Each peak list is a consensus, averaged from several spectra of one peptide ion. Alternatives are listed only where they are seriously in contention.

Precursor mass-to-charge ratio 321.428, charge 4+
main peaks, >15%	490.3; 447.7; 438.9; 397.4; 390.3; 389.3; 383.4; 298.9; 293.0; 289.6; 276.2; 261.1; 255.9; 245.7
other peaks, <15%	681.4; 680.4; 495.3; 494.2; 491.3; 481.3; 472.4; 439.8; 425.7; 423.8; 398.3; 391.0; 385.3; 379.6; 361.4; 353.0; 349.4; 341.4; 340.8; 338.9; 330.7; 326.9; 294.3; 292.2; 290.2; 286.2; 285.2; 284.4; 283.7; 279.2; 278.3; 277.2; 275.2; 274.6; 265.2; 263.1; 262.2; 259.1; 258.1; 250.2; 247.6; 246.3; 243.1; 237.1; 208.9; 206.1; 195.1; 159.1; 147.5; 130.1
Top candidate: RHEAWITLEK [high]
Mods: none
Elemental formula: C58H91N17O16
Calculated mass: 1281.6830 Da
Protein match: Small ribosomal subunit protein bS1 (rpsA, P0AG67)
Protein's organism: Escherichia coli
Residues the ladder does not order: R1-H2, E3-A4, E9-K10
Identified fragments:
397.4	b6++
389.3	y3
438.9	b7-H2O++
298.9	b7+++
490.3	y4
447.7	b7++
245.7	y4++
276.2	y2
390.3	y3 13C
340.8	b5++
258.1	y2-H2O
680.4	b5
294.3	b2
195.1	y3++
494.2	b4
491.3	y4 13C
681.4	b5 13C
159.1	imm W

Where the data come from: The specimen is from Escherichia coli. MS/MS fragmentation: CID. Fragments were measured at unit resolution, so match them within 0.5 m/z.